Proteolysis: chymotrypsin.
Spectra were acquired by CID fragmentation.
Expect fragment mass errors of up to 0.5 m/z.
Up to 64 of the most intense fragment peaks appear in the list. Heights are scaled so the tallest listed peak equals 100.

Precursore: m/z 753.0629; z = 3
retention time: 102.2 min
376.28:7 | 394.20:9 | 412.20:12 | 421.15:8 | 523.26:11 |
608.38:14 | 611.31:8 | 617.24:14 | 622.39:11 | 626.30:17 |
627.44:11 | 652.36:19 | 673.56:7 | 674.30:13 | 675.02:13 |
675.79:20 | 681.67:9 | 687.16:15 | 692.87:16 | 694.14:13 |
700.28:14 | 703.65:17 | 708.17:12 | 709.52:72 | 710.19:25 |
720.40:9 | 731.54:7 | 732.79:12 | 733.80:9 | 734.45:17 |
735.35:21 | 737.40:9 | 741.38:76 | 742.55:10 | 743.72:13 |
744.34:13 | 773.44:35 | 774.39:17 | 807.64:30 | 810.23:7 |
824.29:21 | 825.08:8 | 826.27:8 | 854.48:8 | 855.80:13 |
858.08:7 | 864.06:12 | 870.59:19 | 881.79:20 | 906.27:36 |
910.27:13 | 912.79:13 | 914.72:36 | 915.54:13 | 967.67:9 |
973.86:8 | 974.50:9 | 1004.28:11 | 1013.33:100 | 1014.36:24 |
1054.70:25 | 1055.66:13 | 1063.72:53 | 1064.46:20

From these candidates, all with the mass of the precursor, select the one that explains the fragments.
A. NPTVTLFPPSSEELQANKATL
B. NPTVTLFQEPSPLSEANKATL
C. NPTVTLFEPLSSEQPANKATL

(A)

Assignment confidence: secure
What each peak is: 394.20 is b4-H2O | 412.20 is b4 | 608.38 is b6-H2O | 617.24 is y6 | 626.30 is b6 | 773.44 is b7 | 774.39 is b7 iso1 | 870.59 is b8 | 914.72 is y17-H2O^2 | 967.67 is b9 | 1013.33 is b19^2 | 1054.70 is b10 or b20-H2O^2 | 1063.72 is b20^2